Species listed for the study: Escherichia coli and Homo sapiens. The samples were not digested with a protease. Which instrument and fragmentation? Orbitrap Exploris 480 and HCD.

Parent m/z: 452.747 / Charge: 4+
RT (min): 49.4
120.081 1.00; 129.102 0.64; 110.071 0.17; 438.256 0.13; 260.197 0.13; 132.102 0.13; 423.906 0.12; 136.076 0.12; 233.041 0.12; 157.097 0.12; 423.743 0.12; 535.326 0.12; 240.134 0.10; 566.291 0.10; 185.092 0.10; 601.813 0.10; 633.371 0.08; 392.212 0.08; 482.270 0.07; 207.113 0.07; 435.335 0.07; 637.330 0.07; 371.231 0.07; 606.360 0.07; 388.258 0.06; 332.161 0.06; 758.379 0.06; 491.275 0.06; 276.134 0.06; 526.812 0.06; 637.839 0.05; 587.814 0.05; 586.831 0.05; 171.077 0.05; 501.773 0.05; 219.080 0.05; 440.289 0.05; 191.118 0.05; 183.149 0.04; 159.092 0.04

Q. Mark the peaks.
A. imm F at 120.081 | y1 at 132.102 | a2 at 157.097 | b2 at 185.092 | y2 at 260.197 | int. FQ at 276.134 | b3 at 332.161 | y3-NH3 at 371.231 | y3 at 388.258 | b9^2+ at 501.773 | y4 at 535.326 | b10^2+ at 566.291 | b11^2+ at 601.813 | y5 at 606.360 | b12^2+ at 637.330

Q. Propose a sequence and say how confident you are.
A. PSFLGKRTDEAAFQKL
Match confidence: 99%

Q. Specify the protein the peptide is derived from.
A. Protein S100-A4 (S100A4, P26447, Homo sapiens), residues 43 to 58.

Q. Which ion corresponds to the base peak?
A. It is imm F at m/z 120.081: the immonium ion of phenylalanine.

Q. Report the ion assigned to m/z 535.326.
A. The ion at m/z 535.326 is y4, corresponding to the last 4 residues (FQKL), charge 1+.

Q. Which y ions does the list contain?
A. y1, y2, y3, y4 and y5.